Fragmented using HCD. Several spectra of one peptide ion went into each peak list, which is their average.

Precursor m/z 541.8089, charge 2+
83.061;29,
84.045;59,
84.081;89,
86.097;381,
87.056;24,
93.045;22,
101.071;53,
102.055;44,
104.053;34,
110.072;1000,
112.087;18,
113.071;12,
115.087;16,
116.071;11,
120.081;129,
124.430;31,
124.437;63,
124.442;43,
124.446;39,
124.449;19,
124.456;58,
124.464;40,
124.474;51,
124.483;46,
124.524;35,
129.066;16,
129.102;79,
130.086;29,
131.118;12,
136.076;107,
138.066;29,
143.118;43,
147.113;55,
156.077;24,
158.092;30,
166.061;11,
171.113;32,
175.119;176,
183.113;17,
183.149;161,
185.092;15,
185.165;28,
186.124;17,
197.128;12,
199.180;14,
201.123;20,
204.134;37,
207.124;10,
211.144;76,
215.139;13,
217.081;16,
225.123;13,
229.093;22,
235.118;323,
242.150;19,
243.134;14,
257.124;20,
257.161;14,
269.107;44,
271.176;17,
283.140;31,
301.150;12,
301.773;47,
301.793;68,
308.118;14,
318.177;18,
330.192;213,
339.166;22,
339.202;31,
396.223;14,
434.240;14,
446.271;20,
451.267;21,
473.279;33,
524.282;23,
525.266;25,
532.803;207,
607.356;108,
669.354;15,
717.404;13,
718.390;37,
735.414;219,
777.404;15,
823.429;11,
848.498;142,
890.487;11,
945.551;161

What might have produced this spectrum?
HPLQGVYLR, 0.99

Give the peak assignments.
84.045 imm Q-NH3
86.097 imm L/I
101.071 imm Q
110.072 imm H
112.087 imm R-NH3
136.076 imm Y
158.092 y1-NH3
175.119 y1
183.149 internal PL-CO
207.124 a2
211.144 internal PL
235.118 b2
242.150 internal LQ
271.176 y2-NH3
330.192 b3-H2O
339.202 internal PLQ
396.223 internal PLQG
434.240 y3-NH3
451.267 y3
473.279 y8 2+
532.803 p-H2O 2+
607.356 y5
718.390 y6-NH3
735.414 y6
777.404 b7-H2O
848.498 y7
890.487 b8-H2O
945.551 y8